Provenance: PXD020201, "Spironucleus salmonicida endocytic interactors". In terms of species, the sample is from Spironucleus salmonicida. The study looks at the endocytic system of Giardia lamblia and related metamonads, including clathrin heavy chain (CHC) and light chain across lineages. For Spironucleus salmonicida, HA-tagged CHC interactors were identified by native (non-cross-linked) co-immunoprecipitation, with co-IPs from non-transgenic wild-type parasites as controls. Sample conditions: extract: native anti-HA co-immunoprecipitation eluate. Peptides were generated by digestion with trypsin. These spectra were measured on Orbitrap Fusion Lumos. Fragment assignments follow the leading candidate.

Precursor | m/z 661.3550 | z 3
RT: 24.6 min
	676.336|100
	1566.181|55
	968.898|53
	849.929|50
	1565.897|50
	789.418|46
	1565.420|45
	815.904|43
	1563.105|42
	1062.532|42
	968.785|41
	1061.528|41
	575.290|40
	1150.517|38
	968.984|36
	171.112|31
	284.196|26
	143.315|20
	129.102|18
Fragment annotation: 575.290 y5, 676.336 y6, 789.418 y7, 1061.528 y10, 849.929 y16²⁺, 171.112 b2, 284.196 b3, 1062.532 y10 isotope
Leading candidate: AVLAGAFYKNSALTQNSAR [0.90]
Modified residues: none
Theoretical neutral mass: 1981.0381 Da
Error: +2.5 ppm
Intensity explained: 46%
Bond coverage: 6 of 18
Precursor neutral mass: 1981.043 Da
Residues whose order the peaks leave open: A1-V2, A4-K9, N10-A12, Q15-R19